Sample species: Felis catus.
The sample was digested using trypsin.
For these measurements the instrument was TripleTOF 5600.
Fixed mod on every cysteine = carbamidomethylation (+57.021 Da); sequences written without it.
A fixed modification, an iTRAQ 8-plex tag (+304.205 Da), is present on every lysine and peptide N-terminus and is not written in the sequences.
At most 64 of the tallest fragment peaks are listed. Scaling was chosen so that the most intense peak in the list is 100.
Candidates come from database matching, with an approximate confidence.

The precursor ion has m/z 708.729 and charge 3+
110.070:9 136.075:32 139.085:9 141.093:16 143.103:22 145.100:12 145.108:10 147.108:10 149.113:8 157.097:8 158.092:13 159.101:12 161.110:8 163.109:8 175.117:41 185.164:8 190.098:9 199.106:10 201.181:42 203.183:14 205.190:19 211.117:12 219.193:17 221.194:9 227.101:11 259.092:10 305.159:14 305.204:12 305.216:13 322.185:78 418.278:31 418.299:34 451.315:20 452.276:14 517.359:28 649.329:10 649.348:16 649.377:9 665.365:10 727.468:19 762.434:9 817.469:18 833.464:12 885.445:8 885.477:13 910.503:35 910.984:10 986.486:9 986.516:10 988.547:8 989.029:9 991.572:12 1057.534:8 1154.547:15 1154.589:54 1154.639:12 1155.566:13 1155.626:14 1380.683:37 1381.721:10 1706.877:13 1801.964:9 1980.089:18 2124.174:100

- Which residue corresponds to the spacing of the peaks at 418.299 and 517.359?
  Peak-to-peak difference 99.060; matches valine (V), residue mass 99.068.

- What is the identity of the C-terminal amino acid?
  Arginine, symbol R.

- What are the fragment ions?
  175.117 [y1 +R], 322.185 [y2 +F], 665.365 [y5 +TLE], 885.445 [y7 +GY], 986.486 [y8 +T], 1057.534 [y9 +A], 1154.589 [y10 +P], 1380.683 [y12 +PE], 1706.877 [y15 +VAR], 418.299 [b1 +L], 517.359 [b2 +V], 158.092 [y1-NH3], 305.159 [y2-NH3], 727.468 [b4-NH3], 2124.174 [prec], 136.075 [imm. Y]

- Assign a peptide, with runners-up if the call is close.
  LVARPEPATGYTLEFR 0.99

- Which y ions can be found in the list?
  y1, y2, y5, y7, y8, y9, y10, y12 and y15.

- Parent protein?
  Fascin (FSCN1, A0ABI7WIB7), residues 202 to 217.